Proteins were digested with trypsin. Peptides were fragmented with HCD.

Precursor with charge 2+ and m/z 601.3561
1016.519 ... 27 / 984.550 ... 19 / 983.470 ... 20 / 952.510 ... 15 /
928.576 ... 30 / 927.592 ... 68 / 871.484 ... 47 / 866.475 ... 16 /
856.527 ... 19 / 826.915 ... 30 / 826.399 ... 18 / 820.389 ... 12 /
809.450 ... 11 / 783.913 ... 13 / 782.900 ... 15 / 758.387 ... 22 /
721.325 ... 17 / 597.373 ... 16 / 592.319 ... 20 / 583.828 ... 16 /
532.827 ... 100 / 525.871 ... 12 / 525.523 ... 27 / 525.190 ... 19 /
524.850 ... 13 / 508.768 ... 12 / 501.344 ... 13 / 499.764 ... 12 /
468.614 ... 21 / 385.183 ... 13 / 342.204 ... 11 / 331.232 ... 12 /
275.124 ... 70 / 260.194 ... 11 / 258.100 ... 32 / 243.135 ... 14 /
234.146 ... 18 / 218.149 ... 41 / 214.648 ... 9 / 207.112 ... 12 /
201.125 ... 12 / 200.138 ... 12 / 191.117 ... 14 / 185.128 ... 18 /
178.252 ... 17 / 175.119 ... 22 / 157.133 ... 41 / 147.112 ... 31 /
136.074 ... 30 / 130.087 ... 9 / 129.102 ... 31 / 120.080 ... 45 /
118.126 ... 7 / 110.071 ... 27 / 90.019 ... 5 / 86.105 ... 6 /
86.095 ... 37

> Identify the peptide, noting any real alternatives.
* HHAELLGLIAK | 99%

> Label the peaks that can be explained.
{"y10²⁺": 532.83, "b2": 275.12, "y9": 927.59, "b8": 871.48, "y2": 218.15, "L/I immonium": 86.10, "y1": 147.11, "y1-H2O": 129.10, "H immonium": 110.07, "b7": 758.39, "b9": 984.55, "y5": 501.34, "y3": 331.23, "y2-H2O": 200.14, "y2-NH3": 201.13, "y1-NH3": 130.09}

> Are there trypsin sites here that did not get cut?
Zero missed sites.

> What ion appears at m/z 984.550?
Ion b9 is the peak at m/z 984.550: the first 9 residues (HHAELLGLI), charge 1+.

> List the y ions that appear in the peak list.
y1, y2, y3, y5, y9 and y10.